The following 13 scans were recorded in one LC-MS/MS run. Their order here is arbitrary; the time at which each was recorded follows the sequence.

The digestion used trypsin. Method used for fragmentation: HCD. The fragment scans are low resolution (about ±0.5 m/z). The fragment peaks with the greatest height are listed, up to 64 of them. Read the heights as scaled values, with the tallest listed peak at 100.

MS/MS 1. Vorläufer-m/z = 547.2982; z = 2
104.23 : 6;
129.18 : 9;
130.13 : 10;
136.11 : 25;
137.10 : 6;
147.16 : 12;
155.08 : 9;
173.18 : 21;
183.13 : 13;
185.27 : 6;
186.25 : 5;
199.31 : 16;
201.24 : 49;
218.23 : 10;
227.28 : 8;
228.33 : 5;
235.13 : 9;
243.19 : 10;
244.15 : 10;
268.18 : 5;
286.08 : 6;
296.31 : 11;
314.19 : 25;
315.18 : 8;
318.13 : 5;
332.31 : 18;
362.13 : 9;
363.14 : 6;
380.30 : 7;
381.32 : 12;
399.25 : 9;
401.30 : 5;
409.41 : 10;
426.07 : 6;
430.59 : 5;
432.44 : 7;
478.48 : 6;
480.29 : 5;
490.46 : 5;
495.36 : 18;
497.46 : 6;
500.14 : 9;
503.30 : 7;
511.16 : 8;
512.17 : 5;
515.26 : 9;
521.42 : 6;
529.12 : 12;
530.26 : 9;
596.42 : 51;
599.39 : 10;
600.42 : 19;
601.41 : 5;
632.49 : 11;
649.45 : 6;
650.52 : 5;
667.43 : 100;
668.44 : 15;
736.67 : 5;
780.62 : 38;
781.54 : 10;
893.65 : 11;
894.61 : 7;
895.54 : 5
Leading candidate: EALLATYNAK
Estimated confidence: confident
Annotated peaks: y6 = 667.43; y5 = 596.42; b2 = 201.24; y7 = 780.62; b3 = 314.19; Imm-Y = 136.11; a2 = 173.18; y3 = 332.31; y4 = 495.36; y6 M+1 = 668.44; b2-H2O = 183.13; y1 = 147.16; b3-H2O = 296.31; y8 = 893.65; b4-H2O = 409.41; y1-NH3 = 130.13; y2 = 218.23; b6 = 599.39; y7 M+1 = 781.54; y1-H2O = 129.18; y8 M+1 = 894.61; y6-H2O = 649.45; b5-H2O = 480.29
Retention time: 48.8 min

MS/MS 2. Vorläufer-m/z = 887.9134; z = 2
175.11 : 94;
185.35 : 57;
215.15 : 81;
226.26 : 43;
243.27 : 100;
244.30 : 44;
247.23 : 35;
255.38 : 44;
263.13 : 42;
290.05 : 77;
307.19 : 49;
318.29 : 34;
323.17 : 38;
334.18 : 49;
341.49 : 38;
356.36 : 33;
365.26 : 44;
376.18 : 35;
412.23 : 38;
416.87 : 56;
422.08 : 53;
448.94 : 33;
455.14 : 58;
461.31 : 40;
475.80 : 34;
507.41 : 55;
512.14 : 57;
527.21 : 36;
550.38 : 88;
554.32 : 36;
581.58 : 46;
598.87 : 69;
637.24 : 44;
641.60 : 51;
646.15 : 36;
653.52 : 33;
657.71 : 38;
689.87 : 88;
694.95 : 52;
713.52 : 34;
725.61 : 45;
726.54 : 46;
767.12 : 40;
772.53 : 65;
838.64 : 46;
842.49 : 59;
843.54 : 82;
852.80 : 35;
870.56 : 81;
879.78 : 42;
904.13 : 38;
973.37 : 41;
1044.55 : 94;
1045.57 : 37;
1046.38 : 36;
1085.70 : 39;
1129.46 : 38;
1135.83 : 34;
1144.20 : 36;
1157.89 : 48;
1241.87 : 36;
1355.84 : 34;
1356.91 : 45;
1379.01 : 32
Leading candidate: EILDM[Oxidation]LSDEYLFDR
Estimated confidence: confident
Annotated peaks: b2 = 243.27; y1 = 175.11; y8 = 1044.55; y4 = 550.38; a2 = 215.15; y2 = 290.05; y6 = 842.49; y12 2+ = 767.12; y8 M+1 = 1045.57; y5 = 713.52; b3 = 356.36
Retention time: 106.6 min

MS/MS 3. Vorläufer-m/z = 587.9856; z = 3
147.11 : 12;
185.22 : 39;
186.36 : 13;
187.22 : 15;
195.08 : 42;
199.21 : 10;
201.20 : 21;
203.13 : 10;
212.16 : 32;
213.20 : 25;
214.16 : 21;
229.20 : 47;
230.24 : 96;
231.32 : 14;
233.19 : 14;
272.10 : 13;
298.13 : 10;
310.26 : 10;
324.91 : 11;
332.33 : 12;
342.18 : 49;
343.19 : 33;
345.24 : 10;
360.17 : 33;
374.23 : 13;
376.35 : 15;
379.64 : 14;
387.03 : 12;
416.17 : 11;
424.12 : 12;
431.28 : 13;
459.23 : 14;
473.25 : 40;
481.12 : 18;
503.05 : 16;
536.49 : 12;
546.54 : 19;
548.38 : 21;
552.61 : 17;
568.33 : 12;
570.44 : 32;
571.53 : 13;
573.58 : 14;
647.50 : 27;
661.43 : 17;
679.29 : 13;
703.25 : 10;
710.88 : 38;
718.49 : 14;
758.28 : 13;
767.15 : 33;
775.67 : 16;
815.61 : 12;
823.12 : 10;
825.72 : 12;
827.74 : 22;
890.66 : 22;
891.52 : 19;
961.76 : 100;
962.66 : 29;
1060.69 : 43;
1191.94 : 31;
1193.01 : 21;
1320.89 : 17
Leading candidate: TQLVEMVADQTGLTKK
Estimated confidence: confident
Annotated peaks: y9 = 961.76; b2 = 230.24; y10 = 1060.69; y13 2+ = 710.88; y14 2+ = 767.15; b2-H2O = 212.16; y11 = 1191.94; y9 M+1 = 962.66; y6 = 647.50; y8 = 890.66; y11 M+1 = 1193.01; y5 = 546.54; y12 = 1320.89; y7 = 775.67; y3 = 376.35; y1 = 147.11
Retention time: 75.8 min

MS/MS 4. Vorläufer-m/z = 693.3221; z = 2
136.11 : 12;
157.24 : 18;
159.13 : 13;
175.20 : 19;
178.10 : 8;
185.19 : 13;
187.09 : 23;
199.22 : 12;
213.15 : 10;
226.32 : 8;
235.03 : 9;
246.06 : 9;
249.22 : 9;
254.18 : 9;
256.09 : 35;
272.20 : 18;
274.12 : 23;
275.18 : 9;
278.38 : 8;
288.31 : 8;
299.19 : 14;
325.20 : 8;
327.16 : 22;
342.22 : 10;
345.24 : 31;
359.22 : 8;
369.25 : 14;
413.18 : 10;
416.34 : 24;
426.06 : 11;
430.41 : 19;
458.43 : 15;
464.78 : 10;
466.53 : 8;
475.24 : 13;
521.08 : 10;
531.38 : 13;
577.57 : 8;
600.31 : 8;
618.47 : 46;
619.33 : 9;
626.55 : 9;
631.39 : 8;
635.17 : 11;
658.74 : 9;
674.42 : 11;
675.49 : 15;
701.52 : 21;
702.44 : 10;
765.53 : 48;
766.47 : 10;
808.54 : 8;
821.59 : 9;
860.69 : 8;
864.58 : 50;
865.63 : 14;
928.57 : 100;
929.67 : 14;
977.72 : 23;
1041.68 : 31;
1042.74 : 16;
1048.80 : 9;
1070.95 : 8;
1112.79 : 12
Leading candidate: ADSALYM[Oxidation]SDQLR
Estimated confidence: confident
Annotated peaks: y7 = 928.57; y6 = 765.53; y5 = 618.47; b3-H2O = 256.09; b4 = 345.24; y8 = 1041.68; y3 = 416.34; b2 = 187.09; b3 = 274.12; b4-H2O = 327.16; a5 = 430.41; y1 = 175.20; y1-H2O = 157.24; y8 M+1 = 1042.74; b5 = 458.43; y7 M+1 = 929.67; a2 = 159.13; y4 = 531.38; y9 = 1112.79; Imm-Y = 136.11; y7 2+ = 464.78; y6 M+1 = 766.47; y5 M+1 = 619.33; y2 = 288.31
Retention time: 48.7 min

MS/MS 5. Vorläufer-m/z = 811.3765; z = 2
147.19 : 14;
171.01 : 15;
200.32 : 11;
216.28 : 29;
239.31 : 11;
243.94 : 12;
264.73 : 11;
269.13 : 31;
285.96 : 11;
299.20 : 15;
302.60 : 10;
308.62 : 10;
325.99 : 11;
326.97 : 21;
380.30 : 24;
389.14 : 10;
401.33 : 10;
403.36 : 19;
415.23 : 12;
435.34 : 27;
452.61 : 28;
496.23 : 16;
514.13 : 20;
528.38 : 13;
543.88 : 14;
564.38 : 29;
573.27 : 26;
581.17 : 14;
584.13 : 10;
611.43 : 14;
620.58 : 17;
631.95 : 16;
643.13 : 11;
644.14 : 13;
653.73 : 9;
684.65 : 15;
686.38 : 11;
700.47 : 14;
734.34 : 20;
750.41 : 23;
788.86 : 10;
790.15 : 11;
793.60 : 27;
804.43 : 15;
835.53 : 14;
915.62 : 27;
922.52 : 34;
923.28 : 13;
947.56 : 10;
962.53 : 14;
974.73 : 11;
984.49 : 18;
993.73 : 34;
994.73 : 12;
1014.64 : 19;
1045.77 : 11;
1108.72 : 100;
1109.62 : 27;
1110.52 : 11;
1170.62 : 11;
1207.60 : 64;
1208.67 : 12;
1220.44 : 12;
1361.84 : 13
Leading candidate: SGAAQVDAGDSVEPYR
Estimated confidence: confident
Annotated peaks: y10 = 1108.72; y11 = 1207.60; y9 = 993.73; y8 = 922.52; b4-H2O = 269.13; y4 = 564.38; b3 = 216.28; y3 = 435.34; y10 M+1 = 1109.62; y6 = 750.41; b6 = 514.13; b6-H2O = 496.23; b8 = 700.47; b7-H2O = 611.43; b5 = 415.23; y9 M+1 = 994.73; y11 M+1 = 1208.67; b13-NH3 = 1170.62
Retention time: 45.9 min

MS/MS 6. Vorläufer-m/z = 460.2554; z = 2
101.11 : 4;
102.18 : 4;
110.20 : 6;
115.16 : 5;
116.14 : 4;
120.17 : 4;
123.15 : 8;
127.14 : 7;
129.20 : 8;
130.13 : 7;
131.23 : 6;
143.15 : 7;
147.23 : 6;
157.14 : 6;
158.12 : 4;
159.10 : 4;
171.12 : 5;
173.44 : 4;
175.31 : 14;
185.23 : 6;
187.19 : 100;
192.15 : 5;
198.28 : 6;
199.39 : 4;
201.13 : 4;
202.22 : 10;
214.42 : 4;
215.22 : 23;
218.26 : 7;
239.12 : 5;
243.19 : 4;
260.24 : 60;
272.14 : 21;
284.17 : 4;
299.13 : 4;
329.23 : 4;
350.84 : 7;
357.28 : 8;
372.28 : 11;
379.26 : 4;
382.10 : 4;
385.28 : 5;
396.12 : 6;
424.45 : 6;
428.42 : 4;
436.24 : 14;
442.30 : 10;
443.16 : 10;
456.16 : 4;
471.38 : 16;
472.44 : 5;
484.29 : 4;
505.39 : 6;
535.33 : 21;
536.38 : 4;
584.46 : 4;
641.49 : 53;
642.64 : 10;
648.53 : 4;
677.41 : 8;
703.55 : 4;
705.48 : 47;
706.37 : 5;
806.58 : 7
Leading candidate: TLGIVGM[Oxidation]GR
Estimated confidence: confident
Annotated peaks: a2 = 187.19; y7 = 705.48; b2 = 215.22; y5 = 535.33; b3 = 272.14; y4 = 436.24; y1 = 175.31; a4 = 357.28; y1-H2O = 157.14; y7 M+1 = 706.37; b4 = 385.28; b5 = 484.29; y5 M+1 = 536.38; y3 = 379.26
Retention time: 39.8 min

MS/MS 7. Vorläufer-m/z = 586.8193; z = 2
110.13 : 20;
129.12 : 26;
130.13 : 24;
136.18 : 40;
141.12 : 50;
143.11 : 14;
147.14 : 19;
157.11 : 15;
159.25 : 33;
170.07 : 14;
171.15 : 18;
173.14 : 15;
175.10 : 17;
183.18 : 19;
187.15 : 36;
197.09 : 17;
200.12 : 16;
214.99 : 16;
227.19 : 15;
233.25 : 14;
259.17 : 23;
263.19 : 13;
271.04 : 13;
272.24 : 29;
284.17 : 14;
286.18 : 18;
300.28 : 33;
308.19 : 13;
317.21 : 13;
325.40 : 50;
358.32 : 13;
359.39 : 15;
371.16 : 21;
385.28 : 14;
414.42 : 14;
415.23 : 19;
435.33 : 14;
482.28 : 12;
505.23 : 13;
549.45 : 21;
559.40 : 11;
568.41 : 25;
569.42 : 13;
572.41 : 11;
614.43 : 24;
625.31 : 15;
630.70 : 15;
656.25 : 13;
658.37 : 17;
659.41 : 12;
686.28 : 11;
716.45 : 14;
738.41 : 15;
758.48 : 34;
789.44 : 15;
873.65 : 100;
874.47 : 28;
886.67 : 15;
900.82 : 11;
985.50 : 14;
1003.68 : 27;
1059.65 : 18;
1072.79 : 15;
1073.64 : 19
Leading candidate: LWDAQVEALK
Estimated confidence: confident
Annotated peaks: y8 = 873.65; y7 = 758.48; b2 = 300.28; Imm-W = 159.25; a2 = 272.24; y8 M+1 = 874.47; y1-H2O = 129.12; b5 = 614.43; y1 = 147.14; b3 = 415.23; y9 = 1059.65; y5 = 559.40
Retention time: 70.5 min

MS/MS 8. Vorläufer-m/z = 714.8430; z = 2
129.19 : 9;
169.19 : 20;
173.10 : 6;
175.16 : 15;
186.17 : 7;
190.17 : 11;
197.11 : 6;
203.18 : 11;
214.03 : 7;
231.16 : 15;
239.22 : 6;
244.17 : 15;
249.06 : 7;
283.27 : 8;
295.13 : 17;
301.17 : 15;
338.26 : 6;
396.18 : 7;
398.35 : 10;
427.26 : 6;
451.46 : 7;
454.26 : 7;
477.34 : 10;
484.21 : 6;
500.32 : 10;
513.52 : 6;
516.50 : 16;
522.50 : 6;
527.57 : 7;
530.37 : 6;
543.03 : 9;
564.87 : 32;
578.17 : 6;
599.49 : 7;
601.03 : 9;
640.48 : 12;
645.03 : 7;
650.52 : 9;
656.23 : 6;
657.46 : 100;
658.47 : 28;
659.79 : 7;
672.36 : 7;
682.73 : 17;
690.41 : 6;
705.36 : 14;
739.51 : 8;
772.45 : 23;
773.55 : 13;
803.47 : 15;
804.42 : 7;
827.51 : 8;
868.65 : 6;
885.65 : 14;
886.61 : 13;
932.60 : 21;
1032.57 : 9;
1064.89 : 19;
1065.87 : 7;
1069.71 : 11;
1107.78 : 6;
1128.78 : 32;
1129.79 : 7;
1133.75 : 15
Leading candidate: DGQPVEGM[Oxidation]VGAQPK
Estimated confidence: confident
Annotated peaks: y13 2+ = 657.46; y11 2+ = 564.87; y11 = 1128.78; y9 = 932.60; y10 2+ = 516.50; y2 = 244.17; y8 = 803.47; b3 = 301.17; y5 = 500.32; b4 = 398.35; y1-H2O = 129.19; b3-H2O = 283.27; y11 M+1 = 1129.79; y6 = 599.49; y8 M+1 = 804.42; b2 = 173.10
Retention time: 34.4 min

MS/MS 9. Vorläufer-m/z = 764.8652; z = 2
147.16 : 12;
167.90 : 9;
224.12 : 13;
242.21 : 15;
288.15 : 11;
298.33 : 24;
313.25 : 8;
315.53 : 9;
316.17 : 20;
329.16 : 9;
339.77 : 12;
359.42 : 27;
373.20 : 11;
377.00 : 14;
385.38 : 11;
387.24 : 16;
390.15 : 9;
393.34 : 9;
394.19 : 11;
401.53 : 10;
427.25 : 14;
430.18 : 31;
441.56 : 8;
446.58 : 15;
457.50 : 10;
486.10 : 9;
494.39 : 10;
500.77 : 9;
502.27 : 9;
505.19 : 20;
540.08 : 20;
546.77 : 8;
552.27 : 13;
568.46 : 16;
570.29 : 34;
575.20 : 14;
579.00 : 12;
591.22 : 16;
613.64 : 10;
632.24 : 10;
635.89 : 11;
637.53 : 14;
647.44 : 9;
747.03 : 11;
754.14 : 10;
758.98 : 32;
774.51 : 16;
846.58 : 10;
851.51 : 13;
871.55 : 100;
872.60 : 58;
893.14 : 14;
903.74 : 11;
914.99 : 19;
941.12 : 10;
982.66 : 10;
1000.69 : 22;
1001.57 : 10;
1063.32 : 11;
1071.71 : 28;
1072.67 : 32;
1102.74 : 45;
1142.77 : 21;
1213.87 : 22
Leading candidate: VTDAAAEPNEGTTRP
Estimated confidence: confident
Annotated peaks: y8 = 871.55; y8 M+1 = 872.60; y10 = 1071.71; a4 = 359.42; b3-H2O = 298.33; y9 = 1000.69; y12 = 1213.87; y11 = 1142.77; b3 = 316.17; b4 = 387.24; y7 = 774.51; b9-H2O = 851.51; y3 = 373.20; y9 M+1 = 1001.57
Retention time: 30.8 min

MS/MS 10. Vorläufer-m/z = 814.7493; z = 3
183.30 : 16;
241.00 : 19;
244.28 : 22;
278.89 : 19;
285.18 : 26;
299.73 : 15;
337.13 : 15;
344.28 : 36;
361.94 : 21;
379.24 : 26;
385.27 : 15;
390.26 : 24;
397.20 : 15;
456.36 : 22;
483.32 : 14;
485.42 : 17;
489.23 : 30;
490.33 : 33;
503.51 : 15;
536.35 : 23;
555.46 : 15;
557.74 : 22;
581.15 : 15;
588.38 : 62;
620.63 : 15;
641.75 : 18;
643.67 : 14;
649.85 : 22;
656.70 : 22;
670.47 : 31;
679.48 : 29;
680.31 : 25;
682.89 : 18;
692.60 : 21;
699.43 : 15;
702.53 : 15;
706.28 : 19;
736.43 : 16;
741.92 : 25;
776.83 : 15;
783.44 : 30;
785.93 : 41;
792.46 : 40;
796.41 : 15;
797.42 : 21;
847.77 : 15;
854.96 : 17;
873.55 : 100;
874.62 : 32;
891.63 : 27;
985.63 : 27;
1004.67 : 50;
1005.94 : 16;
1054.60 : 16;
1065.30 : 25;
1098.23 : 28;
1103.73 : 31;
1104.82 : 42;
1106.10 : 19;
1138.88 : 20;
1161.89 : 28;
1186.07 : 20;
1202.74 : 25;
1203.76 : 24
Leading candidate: RVEYPIDPTMHVLVGDGSEVTK
Estimated confidence: confident
Annotated peaks: b7 = 873.55; y10 = 1004.67; y8 = 792.46; b7 M+1 = 874.62; y11 = 1103.73; b11 2+ = 670.47; b20 2+ = 1098.23; y9 = 891.63; b10 = 1202.74; b9 2+ = 536.35; b9-NH3 = 1054.60; b3 = 385.27
Retention time: 78.9 min

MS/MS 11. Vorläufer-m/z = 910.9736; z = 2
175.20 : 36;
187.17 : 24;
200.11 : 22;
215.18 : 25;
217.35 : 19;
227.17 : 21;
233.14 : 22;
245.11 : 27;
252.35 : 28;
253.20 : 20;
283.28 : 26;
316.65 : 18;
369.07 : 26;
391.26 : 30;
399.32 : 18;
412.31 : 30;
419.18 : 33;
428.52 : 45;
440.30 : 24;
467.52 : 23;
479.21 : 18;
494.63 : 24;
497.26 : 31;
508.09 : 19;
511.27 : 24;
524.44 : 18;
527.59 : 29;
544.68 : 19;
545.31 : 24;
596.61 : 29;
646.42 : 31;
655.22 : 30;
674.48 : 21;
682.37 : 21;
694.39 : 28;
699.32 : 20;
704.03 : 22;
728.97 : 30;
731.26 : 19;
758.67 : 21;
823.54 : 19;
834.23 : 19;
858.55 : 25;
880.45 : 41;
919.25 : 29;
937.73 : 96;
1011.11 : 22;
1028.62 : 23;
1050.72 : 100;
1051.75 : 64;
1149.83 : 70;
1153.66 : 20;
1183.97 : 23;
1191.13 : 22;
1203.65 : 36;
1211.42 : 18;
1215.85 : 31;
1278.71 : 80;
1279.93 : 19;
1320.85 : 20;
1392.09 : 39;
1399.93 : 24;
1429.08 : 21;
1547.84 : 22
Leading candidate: LTTGGIEVIGGYLDQER
Estimated confidence: confident
Annotated peaks: y9 = 1050.72; y8 = 937.73; y11 = 1278.71; y10 = 1149.83; y9 M+1 = 1051.75; y7 = 880.45; y12 = 1392.09; y1 = 175.20; b5-H2O = 412.31; b2 = 215.18; a2 = 187.17; y6 = 823.54
Retention time: 92.5 min

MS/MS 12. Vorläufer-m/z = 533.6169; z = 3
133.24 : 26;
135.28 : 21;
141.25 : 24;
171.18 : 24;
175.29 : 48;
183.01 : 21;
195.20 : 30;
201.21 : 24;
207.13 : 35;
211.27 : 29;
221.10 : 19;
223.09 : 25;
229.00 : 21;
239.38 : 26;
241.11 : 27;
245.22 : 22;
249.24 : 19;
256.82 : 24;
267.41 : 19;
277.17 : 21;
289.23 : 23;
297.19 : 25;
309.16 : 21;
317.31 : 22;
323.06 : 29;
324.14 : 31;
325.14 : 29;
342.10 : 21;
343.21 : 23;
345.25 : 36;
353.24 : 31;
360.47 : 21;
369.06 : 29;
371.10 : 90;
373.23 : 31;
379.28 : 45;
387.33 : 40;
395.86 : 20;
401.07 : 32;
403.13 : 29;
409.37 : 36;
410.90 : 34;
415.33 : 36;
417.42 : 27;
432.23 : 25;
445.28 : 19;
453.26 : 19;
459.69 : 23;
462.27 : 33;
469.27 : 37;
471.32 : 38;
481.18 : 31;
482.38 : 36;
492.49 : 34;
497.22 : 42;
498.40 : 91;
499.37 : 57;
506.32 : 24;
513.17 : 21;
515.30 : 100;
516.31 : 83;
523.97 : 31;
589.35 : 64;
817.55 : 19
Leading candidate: AGHILPLDFEM[Oxidation]LAR
Estimated confidence: confident
Annotated peaks: b6 = 589.35; y1 = 175.29; b4 = 379.28; b8 2+ = 409.37; b5 = 492.49; y4 = 506.32; b8 = 817.55
Retention time: 89.3 min

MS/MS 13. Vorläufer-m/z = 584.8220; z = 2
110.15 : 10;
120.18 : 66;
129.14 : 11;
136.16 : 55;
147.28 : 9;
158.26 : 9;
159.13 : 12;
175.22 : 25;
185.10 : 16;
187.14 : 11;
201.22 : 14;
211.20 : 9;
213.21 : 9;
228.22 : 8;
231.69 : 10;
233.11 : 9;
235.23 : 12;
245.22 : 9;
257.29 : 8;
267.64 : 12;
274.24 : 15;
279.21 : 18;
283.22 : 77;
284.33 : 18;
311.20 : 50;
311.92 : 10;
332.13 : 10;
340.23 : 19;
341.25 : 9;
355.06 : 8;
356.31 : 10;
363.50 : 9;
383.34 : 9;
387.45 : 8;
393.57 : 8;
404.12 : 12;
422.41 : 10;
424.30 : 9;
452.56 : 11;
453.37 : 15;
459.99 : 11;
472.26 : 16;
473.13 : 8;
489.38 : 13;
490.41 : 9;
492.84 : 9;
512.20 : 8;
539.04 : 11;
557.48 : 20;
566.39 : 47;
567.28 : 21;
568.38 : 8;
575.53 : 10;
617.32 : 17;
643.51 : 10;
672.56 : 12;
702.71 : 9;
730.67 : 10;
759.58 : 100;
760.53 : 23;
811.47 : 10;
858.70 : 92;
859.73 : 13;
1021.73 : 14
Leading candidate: FYVSDVALVR
Estimated confidence: confident
Annotated peaks: y7 = 759.58; y8 = 858.70; a2 = 283.22; Imm-Y = 136.16; b2 = 311.20; y1 = 175.22; y7 M+1 = 760.53; y5 = 557.48; y2 = 274.24; y9 = 1021.73; y8 M+1 = 859.73; y6 = 672.56; y2-NH3 = 257.29; y3 = 387.45
Retention time: 75.4 min